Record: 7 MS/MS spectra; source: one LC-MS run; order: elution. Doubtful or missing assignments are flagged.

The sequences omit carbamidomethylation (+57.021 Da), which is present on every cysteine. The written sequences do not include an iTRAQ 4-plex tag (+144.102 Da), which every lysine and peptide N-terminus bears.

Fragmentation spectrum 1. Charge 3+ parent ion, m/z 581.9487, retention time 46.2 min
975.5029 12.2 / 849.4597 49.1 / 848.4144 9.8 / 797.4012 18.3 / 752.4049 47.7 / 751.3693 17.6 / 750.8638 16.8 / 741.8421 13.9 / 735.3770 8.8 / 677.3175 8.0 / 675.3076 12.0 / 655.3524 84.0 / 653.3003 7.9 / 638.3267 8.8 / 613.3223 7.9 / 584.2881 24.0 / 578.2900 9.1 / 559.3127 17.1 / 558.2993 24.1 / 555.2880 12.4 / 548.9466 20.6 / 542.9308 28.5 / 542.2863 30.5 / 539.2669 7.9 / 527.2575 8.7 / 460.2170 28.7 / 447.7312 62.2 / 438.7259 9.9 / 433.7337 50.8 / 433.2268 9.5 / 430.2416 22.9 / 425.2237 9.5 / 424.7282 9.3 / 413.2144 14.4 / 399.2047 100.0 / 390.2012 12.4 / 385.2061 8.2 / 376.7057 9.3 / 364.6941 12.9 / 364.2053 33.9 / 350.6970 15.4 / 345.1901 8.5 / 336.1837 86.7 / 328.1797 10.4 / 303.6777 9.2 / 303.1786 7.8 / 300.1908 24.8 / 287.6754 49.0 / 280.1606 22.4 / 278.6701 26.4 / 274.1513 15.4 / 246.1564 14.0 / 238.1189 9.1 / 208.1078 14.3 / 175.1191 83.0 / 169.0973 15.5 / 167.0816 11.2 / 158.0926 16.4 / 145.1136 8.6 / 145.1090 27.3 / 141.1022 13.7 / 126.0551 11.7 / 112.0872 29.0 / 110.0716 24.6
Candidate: GTPRN[Deamidated]GS[Phospho]PPPGAPASR
Probability: 0.90
Annotated peaks:
m/z 175.1191: y1
m/z 430.2416: y4
m/z 558.2993: y6
m/z 655.3524: y7
m/z 328.1797: y7(2+)
m/z 752.4049: y8
m/z 376.7057: y8(2+)
m/z 849.4597: y9
m/z 303.1786: b2
m/z 278.6701: b4(2+)
m/z 336.1837: b5(2+)
m/z 364.6941: b6(2+)
m/z 741.8421: b14(2+)
m/z 158.0926: y1-NH3
m/z 413.2144: y4-NH3
m/z 638.3267: y7-NH3
m/z 735.3770: y8-NH3
m/z 975.5029: y11-H3PO4
m/z 797.4012: b7-H3PO4
m/z 399.2047: b7-H3PO4(2+)
m/z 447.7312: b8-H3PO4(2+)
m/z 141.1022: int(AP-CO)
m/z 169.0973: int(AP)
m/z 112.0872: Imm-R-NH3
m/z 145.1090: intact tag

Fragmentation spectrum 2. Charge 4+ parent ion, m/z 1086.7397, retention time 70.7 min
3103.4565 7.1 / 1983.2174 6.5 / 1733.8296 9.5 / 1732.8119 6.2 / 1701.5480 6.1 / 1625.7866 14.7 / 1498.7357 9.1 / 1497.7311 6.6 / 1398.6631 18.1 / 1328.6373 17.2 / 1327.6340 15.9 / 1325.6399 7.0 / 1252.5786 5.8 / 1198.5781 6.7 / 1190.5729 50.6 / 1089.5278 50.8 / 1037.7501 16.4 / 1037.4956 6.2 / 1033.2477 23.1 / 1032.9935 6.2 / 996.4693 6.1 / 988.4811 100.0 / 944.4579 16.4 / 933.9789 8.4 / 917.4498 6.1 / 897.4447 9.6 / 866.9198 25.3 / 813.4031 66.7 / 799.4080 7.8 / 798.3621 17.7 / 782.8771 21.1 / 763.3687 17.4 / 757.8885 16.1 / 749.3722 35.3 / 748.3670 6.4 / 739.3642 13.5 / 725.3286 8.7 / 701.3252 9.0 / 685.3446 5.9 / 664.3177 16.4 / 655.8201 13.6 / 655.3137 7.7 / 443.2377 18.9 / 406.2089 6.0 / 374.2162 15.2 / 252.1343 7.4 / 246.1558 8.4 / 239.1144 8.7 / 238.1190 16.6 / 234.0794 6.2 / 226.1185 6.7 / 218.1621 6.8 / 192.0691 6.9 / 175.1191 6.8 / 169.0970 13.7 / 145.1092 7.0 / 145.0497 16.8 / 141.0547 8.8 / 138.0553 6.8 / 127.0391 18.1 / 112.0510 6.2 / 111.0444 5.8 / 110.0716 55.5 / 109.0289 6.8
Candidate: TQS[Phospho]EESRPQSLQQPATSTTETPAS[Phospho]PAHTTPQTQNTSGR with an M+2 precursor
Probability: 0.95
Annotated peaks:
m/z 175.1191: y1
m/z 763.3687: y7
m/z 988.4811: y9
m/z 1089.5278: y10
m/z 1190.5729: y11
m/z 1327.6340: y12
m/z 664.3177: y12(2+)
m/z 1398.6631: y13
m/z 748.3670: y14(2+)
m/z 246.1558: b1
m/z 374.2162: b2
m/z 798.3621: b12(2+)
m/z 655.3137: y12-H2O(2+)
m/z 739.3642: y14-H2O(2+)
m/z 782.8771: y15-H3PO4(2+)
m/z 866.9198: y17-H3PO4(2+)
m/z 917.4498: y18-H3PO4(2+)
m/z 443.2377: b3-H3PO4
m/z 701.3252: b5-H3PO4
m/z 944.4579: b7-H3PO4
m/z 685.3446: b11-H3PO4(2+)
m/z 725.3286: b11-H2O(2+)
m/z 1497.7311: b12-H3PO4
m/z 749.3722: b12-H3PO4(2+)
m/z 1625.7866: b13-H3PO4
m/z 813.4031: b13-H3PO4(2+)
m/z 897.4447: b15-H3PO4(2+)
m/z 218.1621: a1
m/z 169.0970: int(PA)
m/z 226.1185: int(PQ)
m/z 239.1144: int(HT)
m/z 110.0716: Imm-H
m/z 145.1092: intact tag
m/z 655.8201: y12-H2O(2+)+i
m/z 1328.6373: y12+i
m/z 1498.7357: b12-H3PO4+i

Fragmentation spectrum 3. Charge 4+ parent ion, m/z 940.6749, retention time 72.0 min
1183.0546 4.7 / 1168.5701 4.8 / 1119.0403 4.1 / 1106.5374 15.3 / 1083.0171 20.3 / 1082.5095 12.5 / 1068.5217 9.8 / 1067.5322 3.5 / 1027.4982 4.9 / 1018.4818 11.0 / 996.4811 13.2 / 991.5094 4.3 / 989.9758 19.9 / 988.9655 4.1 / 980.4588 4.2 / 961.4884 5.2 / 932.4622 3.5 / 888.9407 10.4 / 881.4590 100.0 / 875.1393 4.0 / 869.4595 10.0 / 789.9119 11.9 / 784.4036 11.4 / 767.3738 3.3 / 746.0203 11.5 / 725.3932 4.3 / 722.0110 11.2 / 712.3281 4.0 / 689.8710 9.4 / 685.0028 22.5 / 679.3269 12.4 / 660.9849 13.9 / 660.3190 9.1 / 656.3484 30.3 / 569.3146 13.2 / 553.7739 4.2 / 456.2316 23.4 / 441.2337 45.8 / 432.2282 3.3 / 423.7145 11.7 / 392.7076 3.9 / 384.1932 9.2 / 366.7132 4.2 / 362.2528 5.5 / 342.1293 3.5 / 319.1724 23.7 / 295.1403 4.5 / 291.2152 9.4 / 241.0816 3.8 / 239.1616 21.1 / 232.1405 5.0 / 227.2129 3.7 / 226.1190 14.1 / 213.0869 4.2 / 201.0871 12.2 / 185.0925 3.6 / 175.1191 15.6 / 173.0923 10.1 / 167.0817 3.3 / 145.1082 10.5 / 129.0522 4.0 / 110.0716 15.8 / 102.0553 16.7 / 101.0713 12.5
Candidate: DAKEMQDKAES[Phospho]ESDGQAEETADPQSLHSGR with an M+1 precursor
Probability: 0.70
Other contenders: DAKEMQDKAESES[Phospho]DGQAEETADPQSLHSGR with an M+1 precursor (prob. 0.20); DAKEMQDKAES[Phospho]ESDGQ[Deamidated]AEETADPQSLHSGR (prob. 0.05)
Annotated peaks for the first candidate:
m/z 175.1191: y1
m/z 232.1405: y2
m/z 319.1724: y3
m/z 456.2316: y4
m/z 569.3146: y5
m/z 656.3484: y6
m/z 784.4036: y7
m/z 392.7076: y7(2+)
m/z 881.4590: y8
m/z 441.2337: y8(2+)
m/z 996.4811: y9
m/z 1067.5322: y10
m/z 1168.5701: y11
m/z 366.7132: b4(2+)
m/z 432.2282: b5(2+)
m/z 991.5094: b6
m/z 1106.5374: b7
m/z 553.7739: b7(2+)
m/z 689.8710: b8(2+)
m/z 725.3932: b9(2+)
m/z 789.9119: b10(2+)
m/z 767.3738: y7-NH3
m/z 384.1932: y7-NH3(2+)
m/z 423.7145: b5-NH3(2+)
m/z 888.9407: b12-H3PO4(2+)
m/z 932.4622: b13-H3PO4(2+)
m/z 989.9758: b14-H3PO4(2+)
m/z 1018.4818: b15-H3PO4(2+)
m/z 1082.5095: b16-H3PO4(2+)
m/z 173.0923: int(TA)
m/z 185.0925: int(DP-CO)
m/z 201.0871: int(AE)
m/z 213.0869: int(DP)
m/z 226.1190: int(PQ)
m/z 101.0713: Imm-Q
m/z 102.0553: Imm-E
m/z 110.0716: Imm-H
m/z 145.1082: intact tag
m/z 1083.0171: b16-H3PO4(2+)+i

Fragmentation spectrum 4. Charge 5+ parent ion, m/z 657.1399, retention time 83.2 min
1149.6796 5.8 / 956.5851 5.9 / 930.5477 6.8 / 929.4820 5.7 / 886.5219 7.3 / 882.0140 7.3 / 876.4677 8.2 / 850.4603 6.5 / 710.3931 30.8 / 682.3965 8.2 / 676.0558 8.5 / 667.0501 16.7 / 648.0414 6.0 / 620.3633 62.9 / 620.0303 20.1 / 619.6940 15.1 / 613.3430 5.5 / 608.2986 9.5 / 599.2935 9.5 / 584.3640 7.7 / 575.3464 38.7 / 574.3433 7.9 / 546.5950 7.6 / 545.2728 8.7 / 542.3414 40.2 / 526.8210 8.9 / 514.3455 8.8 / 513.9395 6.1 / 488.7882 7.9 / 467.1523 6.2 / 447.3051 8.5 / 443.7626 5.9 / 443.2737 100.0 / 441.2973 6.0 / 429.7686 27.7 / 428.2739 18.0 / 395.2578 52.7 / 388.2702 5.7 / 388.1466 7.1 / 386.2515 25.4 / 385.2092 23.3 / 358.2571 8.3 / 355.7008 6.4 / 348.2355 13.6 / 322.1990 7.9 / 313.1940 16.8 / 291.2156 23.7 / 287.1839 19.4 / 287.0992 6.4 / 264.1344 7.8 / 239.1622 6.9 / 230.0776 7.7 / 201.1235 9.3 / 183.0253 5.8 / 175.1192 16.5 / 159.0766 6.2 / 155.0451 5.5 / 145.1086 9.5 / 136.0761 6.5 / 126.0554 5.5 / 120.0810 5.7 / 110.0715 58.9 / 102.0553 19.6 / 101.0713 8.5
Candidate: AAVGVTGNDITT[Phospho]PPNKEPPPS[Phospho]PEKK with an M+1 precursor
Probability: 0.65
Other contenders: AAVGVTGNDIT[Phospho]TPPNKEPPPS[Phospho]PEKK with an M+1 precursor (prob. 0.20)
Annotated peaks for the first candidate:
m/z 291.2156: y1
m/z 395.2578: y4(2+)
m/z 287.1839: b2
m/z 386.2515: b3
m/z 443.2737: b4
m/z 542.3414: b5
m/z 929.4820: b9
m/z 429.7686: y5-H3PO4(2+)
m/z 526.8210: y7-H3PO4(2+)
m/z 1149.6796: y8-H3PO4
m/z 575.3464: y8-H3PO4(2+)
m/z 682.3965: b7-H2O
m/z 358.2571: a3
m/z 514.3455: a5
m/z 287.0992: int(GND)
m/z 388.1466: int(TGND)
m/z 613.3430: int(PNKE)
m/z 710.3931: int(PPNKE)
m/z 102.0553: Imm-E
m/z 145.1086: intact tag

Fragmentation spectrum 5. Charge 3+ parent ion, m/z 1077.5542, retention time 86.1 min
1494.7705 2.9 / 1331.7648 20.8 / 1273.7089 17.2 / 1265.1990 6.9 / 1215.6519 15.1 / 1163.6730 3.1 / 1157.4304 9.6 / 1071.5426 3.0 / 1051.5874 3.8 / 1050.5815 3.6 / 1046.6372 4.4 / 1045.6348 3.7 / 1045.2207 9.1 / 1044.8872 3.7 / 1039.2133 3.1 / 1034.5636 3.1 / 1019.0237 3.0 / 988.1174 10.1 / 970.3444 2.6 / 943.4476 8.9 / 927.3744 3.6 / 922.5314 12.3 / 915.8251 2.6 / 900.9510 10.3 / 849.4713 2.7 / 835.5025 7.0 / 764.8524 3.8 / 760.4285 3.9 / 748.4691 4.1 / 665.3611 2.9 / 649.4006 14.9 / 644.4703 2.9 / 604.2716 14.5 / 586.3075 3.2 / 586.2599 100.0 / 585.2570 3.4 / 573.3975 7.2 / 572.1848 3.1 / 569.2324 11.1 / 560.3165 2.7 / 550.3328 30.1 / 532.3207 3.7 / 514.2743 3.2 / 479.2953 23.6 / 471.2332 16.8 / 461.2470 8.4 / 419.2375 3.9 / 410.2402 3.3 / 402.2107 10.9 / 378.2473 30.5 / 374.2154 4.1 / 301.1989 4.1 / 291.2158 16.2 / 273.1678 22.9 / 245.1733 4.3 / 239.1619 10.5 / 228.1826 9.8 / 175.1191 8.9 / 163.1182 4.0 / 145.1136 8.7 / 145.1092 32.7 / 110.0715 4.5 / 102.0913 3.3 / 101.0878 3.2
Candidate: QES[Phospho]DPEDDDVKKPALQSSVVATSK with an M+1 precursor
Probability: 0.99
Annotated peaks:
m/z 291.2158: y1
m/z 378.2473: y2
m/z 479.2953: y3
m/z 550.3328: y4
m/z 649.4006: y5
m/z 748.4691: y6
m/z 835.5025: y7
m/z 922.5314: y8
m/z 1163.6730: y10
m/z 1331.7648: y12
m/z 988.1174: y15(2+)
m/z 1045.6348: y16(2+)
m/z 1273.7089: y20(2+)
m/z 273.1678: b1
m/z 402.2107: b2
m/z 532.3207: y4-H2O
m/z 1265.1990: y20-NH3(2+)
m/z 471.2332: b3-H3PO4
m/z 586.2599: b4-H3PO4
m/z 927.3744: b7-H3PO4
m/z 1157.4304: b9-H3PO4
m/z 764.8524: b11-H3PO4(2+)
m/z 900.9510: b12-H3PO4(2+)
m/z 245.1733: a1
m/z 374.2154: a2
m/z 1071.5426: parent-NH3(3+)
m/z 410.2402: int(PALQ)
m/z 572.1848: int(PEDDD)
m/z 644.4703: int(VKK)
m/z 145.1092: intact tag

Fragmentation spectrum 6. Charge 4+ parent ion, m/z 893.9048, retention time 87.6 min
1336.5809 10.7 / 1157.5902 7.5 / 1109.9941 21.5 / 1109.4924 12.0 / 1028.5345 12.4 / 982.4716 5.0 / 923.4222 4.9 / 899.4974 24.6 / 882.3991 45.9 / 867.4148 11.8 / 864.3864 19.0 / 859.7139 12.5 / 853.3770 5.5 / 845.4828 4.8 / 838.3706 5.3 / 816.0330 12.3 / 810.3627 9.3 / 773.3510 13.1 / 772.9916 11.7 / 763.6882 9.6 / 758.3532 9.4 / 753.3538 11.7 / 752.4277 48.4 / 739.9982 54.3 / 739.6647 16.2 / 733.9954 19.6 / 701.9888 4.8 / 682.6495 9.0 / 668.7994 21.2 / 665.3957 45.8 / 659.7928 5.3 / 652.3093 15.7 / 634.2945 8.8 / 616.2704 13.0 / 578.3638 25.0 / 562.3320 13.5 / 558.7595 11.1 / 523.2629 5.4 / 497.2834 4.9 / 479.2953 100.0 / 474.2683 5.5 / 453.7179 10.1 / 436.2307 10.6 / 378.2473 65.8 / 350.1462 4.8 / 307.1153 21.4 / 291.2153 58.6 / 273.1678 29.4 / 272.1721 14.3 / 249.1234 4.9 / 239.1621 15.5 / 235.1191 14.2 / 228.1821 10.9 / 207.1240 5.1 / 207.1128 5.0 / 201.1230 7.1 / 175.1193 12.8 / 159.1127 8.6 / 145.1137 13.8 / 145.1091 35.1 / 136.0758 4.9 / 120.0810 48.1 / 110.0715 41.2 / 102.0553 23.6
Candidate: QYSETEPHDTKEENS[Phospho]GDVEEFSSVTSK with an M+1 precursor
Probability: 0.90
Other contenders: QYSETEPHDTKEEN[Deamidated]S[Phospho]GDVEEFSSVTSK (prob. 0.05)
Annotated peaks for the first candidate:
m/z 291.2153: y1
m/z 378.2473: y2
m/z 479.2953: y3
m/z 578.3638: y4
m/z 665.3957: y5
m/z 752.4277: y6
m/z 899.4974: y7
m/z 1028.5345: y8
m/z 1157.5902: y9
m/z 273.1678: b1
m/z 436.2307: b2
m/z 523.2629: b3
m/z 652.3093: b4
m/z 753.3538: b5
m/z 882.3991: b6
m/z 558.7595: b8(2+)
m/z 616.2704: b9(2+)
m/z 867.4148: b12(2+)
m/z 634.2945: b4-H2O
m/z 864.3864: b6-H2O
m/z 923.4222: b13-NH3(2+)
m/z 1109.4924: b17-H3PO4(2+)
m/z 201.1230: int(VT)
m/z 207.1240: int(PH-CO)
m/z 235.1191: int(PH)
m/z 350.1462: int(PHD)
m/z 102.0553: Imm-E
m/z 110.0715: Imm-H
m/z 120.0810: Imm-F
m/z 136.0758: Imm-Y
m/z 145.1091: intact tag
m/z 1109.9941: b17-H3PO4(2+)+i

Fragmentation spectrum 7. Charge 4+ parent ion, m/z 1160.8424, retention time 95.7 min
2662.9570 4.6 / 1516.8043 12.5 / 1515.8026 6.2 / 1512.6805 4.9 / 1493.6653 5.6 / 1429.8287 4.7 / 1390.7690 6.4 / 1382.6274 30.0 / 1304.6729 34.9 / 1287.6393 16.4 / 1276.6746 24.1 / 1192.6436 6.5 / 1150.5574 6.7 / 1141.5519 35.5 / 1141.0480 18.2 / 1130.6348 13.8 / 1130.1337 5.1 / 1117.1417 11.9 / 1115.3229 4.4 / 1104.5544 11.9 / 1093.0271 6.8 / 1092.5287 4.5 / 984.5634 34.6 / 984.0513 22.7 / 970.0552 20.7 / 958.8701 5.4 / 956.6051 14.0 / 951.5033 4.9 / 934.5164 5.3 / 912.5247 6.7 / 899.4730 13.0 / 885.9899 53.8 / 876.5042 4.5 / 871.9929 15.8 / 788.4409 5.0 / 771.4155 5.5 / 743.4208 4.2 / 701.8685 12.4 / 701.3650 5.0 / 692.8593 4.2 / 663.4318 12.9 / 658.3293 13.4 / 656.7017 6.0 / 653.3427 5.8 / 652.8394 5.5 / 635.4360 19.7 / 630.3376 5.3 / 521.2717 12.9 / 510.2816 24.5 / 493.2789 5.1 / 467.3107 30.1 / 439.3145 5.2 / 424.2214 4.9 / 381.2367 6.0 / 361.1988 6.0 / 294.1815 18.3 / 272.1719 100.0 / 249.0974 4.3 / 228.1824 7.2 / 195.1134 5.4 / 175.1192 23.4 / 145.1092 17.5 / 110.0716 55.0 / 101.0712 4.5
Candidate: VHEPPREDTVPPKPVPPVPPPTQHLQPEGDVSQQSGGS[Phospho]PR with an M+2 precursor
Probability: 0.75
Other contenders: VHEPPREDTVPPKPVPPVPPPTQHLQPEGDVSQQS[Phospho]GGSPR with an M+2 precursor (prob. 0.05); VHEPPREDTVPPKPVPPVPPPTQHLQPEGDVS[Phospho]QQSGGSPR with an M+2 precursor (prob. 0.05)
Annotated peaks for the first candidate:
m/z 175.1192: y1
m/z 272.1719: y2
m/z 381.2367: b2
m/z 510.2816: b3
m/z 1104.5544: b8
m/z 1304.6729: b10
m/z 652.8394: b10(2+)
m/z 701.3650: b11(2+)
m/z 885.9899: b13(2+)
m/z 934.5164: b14(2+)
m/z 984.0513: b15(2+)
m/z 1130.6348: b18(2+)
m/z 1390.7690: b23(2+)
m/z 1382.6274: y14-H3PO4
m/z 1092.5287: y21-H3PO4(2+)
m/z 1141.0480: y22-H3PO4(2+)
m/z 1287.6393: b10-NH3
m/z 692.8593: b11-NH3(2+)
m/z 1276.6746: a10
m/z 195.1134: int(PP)
m/z 294.1815: int(VPP)
m/z 424.2214: int(PPTQ)
m/z 467.3107: int(PPK)
m/z 521.2717: int(PPPTQ)
m/z 658.3293: int(PPPTQH)
m/z 663.4318: int(PPKPV)
m/z 101.0712: Imm-Q
m/z 110.0716: Imm-H
m/z 145.1092: intact tag
m/z 653.3427: b10(2+)+i
m/z 701.8685: b11(2+)+i
m/z 1093.0271: y21-H3PO4(2+)+i
m/z 1141.5519: y22-H3PO4(2+)+i

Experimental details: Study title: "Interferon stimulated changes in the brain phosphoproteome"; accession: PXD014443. The specimen is from Mus musculus. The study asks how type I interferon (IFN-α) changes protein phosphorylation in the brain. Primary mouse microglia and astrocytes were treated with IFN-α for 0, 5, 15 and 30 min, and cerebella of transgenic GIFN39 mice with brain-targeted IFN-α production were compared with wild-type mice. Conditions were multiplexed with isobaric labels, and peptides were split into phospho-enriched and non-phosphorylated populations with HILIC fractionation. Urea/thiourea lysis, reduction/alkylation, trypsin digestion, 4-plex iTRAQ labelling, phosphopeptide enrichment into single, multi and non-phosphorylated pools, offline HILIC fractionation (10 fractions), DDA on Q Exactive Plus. Conditions of this sample: material: primary astrocytes; extract: singly phosphorylated peptides; fraction: 2. Digestion of the proteins employed trypsin.